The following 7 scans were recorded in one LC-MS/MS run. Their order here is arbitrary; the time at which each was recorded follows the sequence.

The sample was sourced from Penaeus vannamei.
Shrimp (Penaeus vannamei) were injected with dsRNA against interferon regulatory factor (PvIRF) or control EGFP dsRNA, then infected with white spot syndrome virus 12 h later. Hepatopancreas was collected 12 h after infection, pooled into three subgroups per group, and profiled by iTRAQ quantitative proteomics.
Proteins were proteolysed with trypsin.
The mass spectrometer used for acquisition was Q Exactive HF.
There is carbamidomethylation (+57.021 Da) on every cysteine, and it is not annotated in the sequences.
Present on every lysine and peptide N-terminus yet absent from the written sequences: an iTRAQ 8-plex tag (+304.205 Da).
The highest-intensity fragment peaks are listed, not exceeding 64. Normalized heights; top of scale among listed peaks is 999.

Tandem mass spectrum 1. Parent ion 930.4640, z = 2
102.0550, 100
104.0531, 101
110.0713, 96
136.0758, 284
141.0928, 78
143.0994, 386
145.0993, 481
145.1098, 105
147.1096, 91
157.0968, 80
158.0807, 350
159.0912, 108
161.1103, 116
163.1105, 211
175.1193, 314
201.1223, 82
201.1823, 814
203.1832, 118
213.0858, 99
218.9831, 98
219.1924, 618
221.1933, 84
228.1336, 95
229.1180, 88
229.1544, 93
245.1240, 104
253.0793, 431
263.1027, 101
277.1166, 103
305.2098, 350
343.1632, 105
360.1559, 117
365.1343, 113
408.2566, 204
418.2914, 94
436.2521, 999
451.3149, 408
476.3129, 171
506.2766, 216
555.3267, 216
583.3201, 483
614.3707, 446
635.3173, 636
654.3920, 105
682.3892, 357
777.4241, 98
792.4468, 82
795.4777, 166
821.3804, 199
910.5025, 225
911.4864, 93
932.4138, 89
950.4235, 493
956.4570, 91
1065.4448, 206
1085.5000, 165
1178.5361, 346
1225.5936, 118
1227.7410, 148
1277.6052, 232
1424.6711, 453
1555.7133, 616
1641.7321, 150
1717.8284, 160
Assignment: MFVLDEADEMLSR, confident
Explained peaks:
102.0550, 100 <imm. E>
104.0531, 101 <imm. M>
110.0713, 96 <unassigned>
136.0758, 284 <unassigned>
141.0928, 78 <unassigned>
143.0994, 386 <unassigned>
145.0993, 481 <unassigned>
145.1098, 105 <unassigned>
147.1096, 91 <unassigned>
157.0968, 80 <unassigned>
158.0807, 350 <unassigned>
159.0912, 108 <unassigned>
161.1103, 116 <unassigned>
163.1105, 211 <unassigned>
175.1193, 314 <y1>
201.1223, 82 <LS internal>
201.1823, 814 <unassigned>
203.1832, 118 <unassigned>
213.0858, 99 <unassigned>
218.9831, 98 <unassigned>
219.1924, 618 <unassigned>
221.1933, 84 <unassigned>
228.1336, 95 <unassigned>
229.1180, 88 <LD internal>
229.1544, 93 <unassigned>
245.1240, 104 <y2-17>
253.0793, 431 <unassigned>
263.1027, 101 <unassigned>
277.1166, 103 <unassigned>
305.2098, 350 <whole tag>
343.1632, 105 <unassigned>
360.1559, 117 <unassigned>
365.1343, 113 <unassigned>
408.2566, 204 <a1>
418.2914, 94 <unassigned>
436.2521, 999 <b1>
451.3149, 408 <unassigned>
476.3129, 171 <unassigned>
506.2766, 216 <y4>
555.3267, 216 <a2>
583.3201, 483 <b2>
614.3707, 446 <unassigned>
635.3173, 636 <y5>
654.3920, 105 <a3>
682.3892, 357 <b3>
777.4241, 98 <unassigned>
792.4468, 82 <unassigned>
795.4777, 166 <b4>
821.3804, 199 <y7>
910.5025, 225 <b5>
911.4864, 93 <unassigned>
932.4138, 89 <y8-18>
950.4235, 493 <y8>
956.4570, 91 <unassigned>
1065.4448, 206 <y9>
1085.5000, 165 <unassigned>
1178.5361, 346 <y10>
1225.5936, 118 <unassigned>
1227.7410, 148 <unassigned>
1277.6052, 232 <y11>
1424.6711, 453 <y12>
1555.7133, 616 <unassigned>
1641.7321, 150 <unassigned>
1717.8284, 160 <unassigned>
RT: 55.9 min

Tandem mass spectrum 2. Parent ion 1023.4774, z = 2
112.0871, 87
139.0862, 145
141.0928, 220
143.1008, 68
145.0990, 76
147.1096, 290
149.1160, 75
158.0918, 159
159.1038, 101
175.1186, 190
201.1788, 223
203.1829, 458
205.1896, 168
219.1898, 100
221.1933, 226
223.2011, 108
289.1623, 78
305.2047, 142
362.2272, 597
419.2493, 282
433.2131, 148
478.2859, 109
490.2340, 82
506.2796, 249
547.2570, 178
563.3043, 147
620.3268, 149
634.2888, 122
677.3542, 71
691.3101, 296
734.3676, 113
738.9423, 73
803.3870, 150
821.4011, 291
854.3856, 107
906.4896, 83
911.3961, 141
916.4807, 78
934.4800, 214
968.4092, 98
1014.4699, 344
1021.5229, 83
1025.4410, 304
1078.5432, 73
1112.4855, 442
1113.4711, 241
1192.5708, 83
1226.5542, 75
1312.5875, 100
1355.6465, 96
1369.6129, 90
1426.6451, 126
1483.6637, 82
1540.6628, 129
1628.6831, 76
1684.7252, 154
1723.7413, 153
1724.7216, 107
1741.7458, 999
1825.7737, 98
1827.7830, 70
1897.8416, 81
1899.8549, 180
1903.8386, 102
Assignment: GGSGGGGSISGGGYGSGGGSGGR, confident
Explained peaks:
112.0871, 87 <imm. R-17>
139.0862, 145 <unassigned>
141.0928, 220 <unassigned>
143.1008, 68 <unassigned>
145.0990, 76 <unassigned>
147.1096, 290 <unassigned>
149.1160, 75 <unassigned>
158.0918, 159 <y1-17>
159.1038, 101 <unassigned>
175.1186, 190 <y1>
201.1788, 223 <unassigned>
203.1829, 458 <unassigned>
205.1896, 168 <unassigned>
219.1898, 100 <unassigned>
221.1933, 226 <unassigned>
223.2011, 108 <unassigned>
289.1623, 78 <y3>
305.2047, 142 <unassigned>
362.2272, 597 <b1>
419.2493, 282 <b2>
433.2131, 148 <y5>
478.2859, 109 <a3>
490.2340, 82 <y6>
506.2796, 249 <b3>
547.2570, 178 <y7>
563.3043, 147 <b4>
620.3268, 149 <b5>
634.2888, 122 <y8>
677.3542, 71 <b6>
691.3101, 296 <y9>
734.3676, 113 <b7>
738.9423, 73 <unassigned>
803.3870, 150 <b8-18>
821.4011, 291 <b8>
854.3856, 107 <y10>
906.4896, 83 <a9>
911.3961, 141 <y11>
916.4807, 78 <b9-18>
934.4800, 214 <b9>
968.4092, 98 <y12>
1014.4699, 344 <precursor-18(2+)>
1021.5229, 83 <b10>
1025.4410, 304 <y13>
1078.5432, 73 <b11>
1112.4855, 442 <y14>
1113.4711, 241 <unassigned>
1192.5708, 83 <b13>
1226.5542, 75 <unassigned>
1312.5875, 100 <y16>
1355.6465, 96 <b14>
1369.6129, 90 <y17>
1426.6451, 126 <y18>
1483.6637, 82 <y19>
1540.6628, 129 <y20>
1628.6831, 76 <unassigned>
1684.7252, 154 <y22>
1723.7413, 153 <unassigned>
1724.7216, 107 <unassigned>
1741.7458, 999 <unassigned>
1825.7737, 98 <unassigned>
1827.7830, 70 <unassigned>
1897.8416, 81 <unassigned>
1899.8549, 180 <unassigned>
1903.8386, 102 <unassigned>
RT: 19.0 min

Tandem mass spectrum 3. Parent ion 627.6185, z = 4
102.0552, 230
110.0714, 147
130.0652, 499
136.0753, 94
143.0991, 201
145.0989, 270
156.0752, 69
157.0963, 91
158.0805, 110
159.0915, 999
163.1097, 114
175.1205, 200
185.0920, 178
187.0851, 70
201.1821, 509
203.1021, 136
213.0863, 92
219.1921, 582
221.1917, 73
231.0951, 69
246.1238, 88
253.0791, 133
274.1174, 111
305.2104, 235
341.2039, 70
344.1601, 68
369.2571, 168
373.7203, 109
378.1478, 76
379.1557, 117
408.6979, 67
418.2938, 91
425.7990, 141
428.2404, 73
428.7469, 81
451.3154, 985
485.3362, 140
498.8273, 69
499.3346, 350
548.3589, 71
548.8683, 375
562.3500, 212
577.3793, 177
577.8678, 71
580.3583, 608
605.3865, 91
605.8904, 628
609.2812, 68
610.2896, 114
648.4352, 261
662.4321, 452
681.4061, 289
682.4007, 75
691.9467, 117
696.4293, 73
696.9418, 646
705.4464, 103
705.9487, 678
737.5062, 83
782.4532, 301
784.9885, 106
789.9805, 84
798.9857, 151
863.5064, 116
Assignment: KLFVGGLSWETTEK, confident
Explained peaks:
102.0552, 230 <imm. E>
110.0714, 147 <unassigned>
130.0652, 499 <unassigned>
136.0753, 94 <unassigned>
143.0991, 201 <unassigned>
145.0989, 270 <unassigned>
156.0752, 69 <unassigned>
157.0963, 91 <VG internal>
158.0805, 110 <unassigned>
159.0915, 999 <imm. W>
163.1097, 114 <unassigned>
175.1205, 200 <unassigned>
185.0920, 178 <TT-18 internal>
187.0851, 70 <unassigned>
201.1821, 509 <unassigned>
203.1021, 136 <TT internal>
213.0863, 92 <ET-18 internal>
219.1921, 582 <unassigned>
221.1917, 73 <unassigned>
231.0951, 69 <ET internal>
246.1238, 88 <SW-28 internal>
253.0791, 133 <unassigned>
274.1174, 111 <SW internal>
305.2104, 235 <whole tag>
341.2039, 70 <y3(2+)>
344.1601, 68 <unassigned>
369.2571, 168 <b1(2+)>
373.7203, 109 <unassigned>
378.1478, 76 <unassigned>
379.1557, 117 <unassigned>
408.6979, 67 <unassigned>
418.2938, 91 <unassigned>
425.7990, 141 <b2(2+)>
428.2404, 73 <unassigned>
428.7469, 81 <unassigned>
451.3154, 985 <y1>
485.3362, 140 <unassigned>
498.8273, 69 <unassigned>
499.3346, 350 <b3(2+)>
548.3589, 71 <unassigned>
548.8683, 375 <b4(2+)>
562.3500, 212 <y2-18>
577.3793, 177 <b5(2+)>
577.8678, 71 <unassigned>
580.3583, 608 <y2>
605.3865, 91 <unassigned>
605.8904, 628 <b6(2+)>
609.2812, 68 <unassigned>
610.2896, 114 <unassigned>
648.4352, 261 <unassigned>
662.4321, 452 <b7(2+)>
681.4061, 289 <y3>
682.4007, 75 <unassigned>
691.9467, 117 <unassigned>
696.4293, 73 <unassigned>
696.9418, 646 <b8-18(2+)>
705.4464, 103 <unassigned>
705.9487, 678 <b8(2+)>
737.5062, 83 <b1>
782.4532, 301 <y4>
784.9885, 106 <unassigned>
789.9805, 84 <b9-18(2+)>
798.9857, 151 <b9(2+)>
863.5064, 116 <b10(2+)>
RT: 45.8 min

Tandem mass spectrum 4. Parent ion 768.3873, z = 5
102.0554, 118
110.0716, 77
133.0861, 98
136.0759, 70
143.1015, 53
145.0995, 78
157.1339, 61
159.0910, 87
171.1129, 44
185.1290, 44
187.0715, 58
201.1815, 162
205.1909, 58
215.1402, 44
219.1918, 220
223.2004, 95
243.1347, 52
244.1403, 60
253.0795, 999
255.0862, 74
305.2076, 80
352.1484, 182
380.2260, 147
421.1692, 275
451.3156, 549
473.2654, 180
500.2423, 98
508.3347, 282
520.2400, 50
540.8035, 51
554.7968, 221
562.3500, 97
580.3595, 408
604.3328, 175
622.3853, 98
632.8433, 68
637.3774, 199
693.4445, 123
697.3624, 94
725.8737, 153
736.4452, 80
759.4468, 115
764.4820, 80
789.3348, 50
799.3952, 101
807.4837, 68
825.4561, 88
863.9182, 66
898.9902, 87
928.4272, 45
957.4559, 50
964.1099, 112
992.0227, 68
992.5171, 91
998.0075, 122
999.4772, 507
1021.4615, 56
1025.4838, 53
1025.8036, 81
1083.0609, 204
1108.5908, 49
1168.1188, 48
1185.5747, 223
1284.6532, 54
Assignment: AFVHWYVGEGM(ox)EEGEFTEAREDLAALEK, confident
Explained peaks:
102.0554, 118 <imm. E>
110.0716, 77 <imm. H>
133.0861, 98 <unassigned>
136.0759, 70 <imm. Y>
143.1015, 53 <unassigned>
145.0995, 78 <unassigned>
157.1339, 61 <LA-28 internal>
159.0910, 87 <imm. W>
171.1129, 44 <unassigned>
185.1290, 44 <LA internal>
187.0715, 58 <GE internal>
201.1815, 162 <unassigned>
205.1909, 58 <unassigned>
215.1402, 44 <LE-28 internal>
219.1918, 220 <unassigned>
223.2004, 95 <unassigned>
243.1347, 52 <LE internal>
244.1403, 60 <unassigned>
253.0795, 999 <unassigned>
255.0862, 74 <unassigned>
305.2076, 80 <unassigned>
352.1484, 182 <unassigned>
380.2260, 147 <b4(2+)>
421.1692, 275 <unassigned>
451.3156, 549 <y1>
473.2654, 180 <b5(2+)>
500.2423, 98 <unassigned>
508.3347, 282 <unassigned>
520.2400, 50 <unassigned>
540.8035, 51 <unassigned>
554.7968, 221 <b6(2+)>
562.3500, 97 <y2-18>
580.3595, 408 <y2>
604.3328, 175 <b7(2+)>
622.3853, 98 <b3>
632.8433, 68 <b8(2+)>
637.3774, 199 <unassigned>
693.4445, 123 <y3>
697.3624, 94 <b9(2+)>
725.8737, 153 <b10(2+)>
736.4452, 80 <unassigned>
759.4468, 115 <b4>
764.4820, 80 <y4>
789.3348, 50 <unassigned>
799.3952, 101 <b11(2+)>
807.4837, 68 <unassigned>
825.4561, 88 <y12(2+)>
863.9182, 66 <b12(2+)>
898.9902, 87 <y13(2+)>
928.4272, 45 <b13(2+)>
957.4559, 50 <unassigned>
964.1099, 112 <b22(3+)>
992.0227, 68 <y15(2+)>
992.5171, 91 <y15(2+) iso1>
998.0075, 122 <unassigned>
999.4772, 507 <unassigned>
1021.4615, 56 <b15(2+)>
1025.4838, 53 <b24(3+)>
1025.8036, 81 <unassigned>
1083.0609, 204 <unassigned>
1108.5908, 49 <b6>
1168.1188, 48 <unassigned>
1185.5747, 223 <y18-18(2+)>
1284.6532, 54 <unassigned>
RT: 53.1 min

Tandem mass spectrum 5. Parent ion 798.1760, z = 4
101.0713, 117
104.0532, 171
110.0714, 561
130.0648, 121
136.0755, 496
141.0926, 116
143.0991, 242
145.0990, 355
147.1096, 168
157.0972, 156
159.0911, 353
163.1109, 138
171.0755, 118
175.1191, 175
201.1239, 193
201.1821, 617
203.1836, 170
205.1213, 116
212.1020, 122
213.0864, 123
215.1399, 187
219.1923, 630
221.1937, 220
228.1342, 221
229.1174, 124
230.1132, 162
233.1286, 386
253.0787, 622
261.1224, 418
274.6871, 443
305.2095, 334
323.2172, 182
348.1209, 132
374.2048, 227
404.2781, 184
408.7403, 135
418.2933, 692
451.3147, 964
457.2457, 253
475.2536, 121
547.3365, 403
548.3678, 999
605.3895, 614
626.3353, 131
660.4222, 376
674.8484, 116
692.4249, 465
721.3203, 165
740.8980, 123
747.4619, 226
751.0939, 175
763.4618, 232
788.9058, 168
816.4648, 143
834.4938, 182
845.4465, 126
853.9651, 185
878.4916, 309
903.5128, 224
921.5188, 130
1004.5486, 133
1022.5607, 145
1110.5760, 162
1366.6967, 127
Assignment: IELSSSTQTDINLPYLTMDASGPK, confident
Explained peaks:
101.0713, 117 <imm. Q>
104.0532, 171 <imm. M>
110.0714, 561 <unassigned>
130.0648, 121 <unassigned>
136.0755, 496 <imm. Y>
141.0926, 116 <unassigned>
143.0991, 242 <unassigned>
145.0990, 355 <unassigned>
147.1096, 168 <unassigned>
157.0972, 156 <unassigned>
159.0911, 353 <unassigned>
163.1109, 138 <unassigned>
171.0755, 118 <unassigned>
175.1191, 175 <unassigned>
201.1239, 193 <LS internal>
201.1821, 617 <unassigned>
203.1836, 170 <unassigned>
205.1213, 116 <unassigned>
212.1020, 122 <TQ-18 internal>
213.0864, 123 <unassigned>
215.1399, 187 <LT internal>
219.1923, 630 <unassigned>
221.1937, 220 <unassigned>
228.1342, 221 <IN internal>
229.1174, 124 <DI internal>
230.1132, 162 <TQ internal>
233.1286, 386 <PY-28 internal>
253.0787, 622 <unassigned>
261.1224, 418 <PY internal>
274.6871, 443 <y2(2+)>
305.2095, 334 <whole tag>
323.2172, 182 <unassigned>
348.1209, 132 <TMD internal>
374.2048, 227 <LPY internal>
404.2781, 184 <unassigned>
408.7403, 135 <unassigned>
418.2933, 692 <b1>
451.3147, 964 <y1>
457.2457, 253 <unassigned>
475.2536, 121 <PYLT internal>
547.3365, 403 <b2>
548.3678, 999 <y2>
605.3895, 614 <y3>
626.3353, 131 <unassigned>
660.4222, 376 <b3>
674.8484, 116 <unassigned>
692.4249, 465 <y4>
721.3203, 165 <PYLTMD internal>
740.8980, 123 <unassigned>
747.4619, 226 <b4>
751.0939, 175 <unassigned>
763.4618, 232 <y5>
788.9058, 168 <unassigned>
816.4648, 143 <b5-18>
834.4938, 182 <b5>
845.4465, 126 <unassigned>
853.9651, 185 <unassigned>
878.4916, 309 <y6>
903.5128, 224 <b6-18>
921.5188, 130 <b6>
1004.5486, 133 <b7-18>
1022.5607, 145 <b7>
1110.5760, 162 <y8>
1366.6967, 127 <b10>
RT: 53.1 min

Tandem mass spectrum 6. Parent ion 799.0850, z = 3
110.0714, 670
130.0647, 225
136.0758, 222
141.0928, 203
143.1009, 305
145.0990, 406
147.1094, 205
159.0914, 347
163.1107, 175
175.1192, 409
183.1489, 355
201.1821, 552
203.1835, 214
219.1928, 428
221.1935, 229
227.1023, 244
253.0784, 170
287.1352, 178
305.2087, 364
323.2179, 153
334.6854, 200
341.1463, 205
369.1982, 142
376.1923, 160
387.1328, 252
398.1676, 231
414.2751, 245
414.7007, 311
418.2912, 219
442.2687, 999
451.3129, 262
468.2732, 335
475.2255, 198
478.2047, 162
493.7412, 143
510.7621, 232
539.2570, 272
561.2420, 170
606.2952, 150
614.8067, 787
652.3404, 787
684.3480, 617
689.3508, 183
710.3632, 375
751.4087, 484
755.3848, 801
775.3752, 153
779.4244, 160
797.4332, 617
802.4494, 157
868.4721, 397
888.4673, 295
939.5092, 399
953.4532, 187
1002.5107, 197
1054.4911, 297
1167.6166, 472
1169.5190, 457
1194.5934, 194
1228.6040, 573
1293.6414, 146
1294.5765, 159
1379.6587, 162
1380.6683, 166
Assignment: YSEAIALDPENHVLYSNR, fairly confident
Explained peaks:
110.0714, 670 <imm. H>
130.0647, 225 <unassigned>
136.0758, 222 <imm. Y>
141.0928, 203 <unassigned>
143.1009, 305 <unassigned>
145.0990, 406 <unassigned>
147.1094, 205 <unassigned>
159.0914, 347 <unassigned>
163.1107, 175 <unassigned>
175.1192, 409 <y1>
183.1489, 355 <unassigned>
201.1821, 552 <unassigned>
203.1835, 214 <unassigned>
219.1928, 428 <unassigned>
221.1935, 229 <unassigned>
227.1023, 244 <unassigned>
253.0784, 170 <unassigned>
287.1352, 178 <unassigned>
305.2087, 364 <unassigned>
323.2179, 153 <unassigned>
334.6854, 200 <unassigned>
341.1463, 205 <PEN internal>
369.1982, 142 <unassigned>
376.1923, 160 <y3>
387.1328, 252 <unassigned>
398.1676, 231 <unassigned>
414.2751, 245 <unassigned>
414.7007, 311 <unassigned>
418.2912, 219 <unassigned>
442.2687, 999 <unassigned>
451.3129, 262 <unassigned>
468.2732, 335 <b1>
475.2255, 198 <unassigned>
478.2047, 162 <PENH internal>
493.7412, 143 <unassigned>
510.7621, 232 <unassigned>
539.2570, 272 <y4>
561.2420, 170 <unassigned>
606.2952, 150 <y10-17(2+)>
614.8067, 787 <y10(2+)>
652.3404, 787 <y5>
684.3480, 617 <b3>
689.3508, 183 <unassigned>
710.3632, 375 <unassigned>
751.4087, 484 <y6>
755.3848, 801 <b4>
775.3752, 153 <unassigned>
779.4244, 160 <unassigned>
797.4332, 617 <unassigned>
802.4494, 157 <unassigned>
868.4721, 397 <b5>
888.4673, 295 <y7>
939.5092, 399 <b6>
953.4532, 187 <unassigned>
1002.5107, 197 <y8>
1054.4911, 297 <unassigned>
1167.6166, 472 <b8>
1169.5190, 457 <unassigned>
1194.5934, 194 <unassigned>
1228.6040, 573 <y10>
1293.6414, 146 <unassigned>
1294.5765, 159 <unassigned>
1379.6587, 162 <unassigned>
1380.6683, 166 <unassigned>
RT: 42.9 min

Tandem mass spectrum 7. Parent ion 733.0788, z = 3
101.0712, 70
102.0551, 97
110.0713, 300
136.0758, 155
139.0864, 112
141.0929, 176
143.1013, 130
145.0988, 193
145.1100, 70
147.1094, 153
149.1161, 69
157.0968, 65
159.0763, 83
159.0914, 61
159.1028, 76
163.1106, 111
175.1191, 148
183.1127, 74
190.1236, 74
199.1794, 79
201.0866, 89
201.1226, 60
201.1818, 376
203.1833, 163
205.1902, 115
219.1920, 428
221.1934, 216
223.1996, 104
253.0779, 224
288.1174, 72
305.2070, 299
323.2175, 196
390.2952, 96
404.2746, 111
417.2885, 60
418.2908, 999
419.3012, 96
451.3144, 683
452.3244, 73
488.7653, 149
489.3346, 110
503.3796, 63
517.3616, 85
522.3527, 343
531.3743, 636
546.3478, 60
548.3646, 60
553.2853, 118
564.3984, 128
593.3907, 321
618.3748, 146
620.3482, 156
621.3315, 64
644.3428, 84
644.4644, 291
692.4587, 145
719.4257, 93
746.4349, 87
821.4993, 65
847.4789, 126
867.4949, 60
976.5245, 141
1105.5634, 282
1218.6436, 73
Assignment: LAETQEELSAEVAAK, confident
Explained peaks:
101.0712, 70 <imm. Q>
102.0551, 97 <imm. E>
110.0713, 300 <unassigned>
136.0758, 155 <unassigned>
139.0864, 112 <unassigned>
141.0929, 176 <unassigned>
143.1013, 130 <unassigned>
145.0988, 193 <unassigned>
145.1100, 70 <unassigned>
147.1094, 153 <unassigned>
149.1161, 69 <unassigned>
157.0968, 65 <unassigned>
159.0763, 83 <unassigned>
159.0914, 61 <unassigned>
159.1028, 76 <unassigned>
163.1106, 111 <unassigned>
175.1191, 148 <unassigned>
183.1127, 74 <unassigned>
190.1236, 74 <unassigned>
199.1794, 79 <unassigned>
201.0866, 89 <unassigned>
201.1226, 60 <unassigned>
201.1818, 376 <unassigned>
203.1833, 163 <unassigned>
205.1902, 115 <unassigned>
219.1920, 428 <unassigned>
221.1934, 216 <unassigned>
223.1996, 104 <unassigned>
253.0779, 224 <unassigned>
288.1174, 72 <SAE internal>
305.2070, 299 <unassigned>
323.2175, 196 <unassigned>
390.2952, 96 <a1>
404.2746, 111 <unassigned>
417.2885, 60 <unassigned>
418.2908, 999 <b1>
419.3012, 96 <unassigned>
451.3144, 683 <y1>
452.3244, 73 <unassigned>
488.7653, 149 <unassigned>
489.3346, 110 <b2>
503.3796, 63 <unassigned>
517.3616, 85 <unassigned>
522.3527, 343 <y2>
531.3743, 636 <unassigned>
546.3478, 60 <unassigned>
548.3646, 60 <unassigned>
553.2853, 118 <unassigned>
564.3984, 128 <unassigned>
593.3907, 321 <y3>
618.3748, 146 <b3>
620.3482, 156 <unassigned>
621.3315, 64 <unassigned>
644.3428, 84 <unassigned>
644.4644, 291 <unassigned>
692.4587, 145 <y4>
719.4257, 93 <b4>
746.4349, 87 <unassigned>
821.4993, 65 <y5>
847.4789, 126 <b5>
867.4949, 60 <unassigned>
976.5245, 141 <b6>
1105.5634, 282 <b7>
1218.6436, 73 <b8>
RT: 46.0 min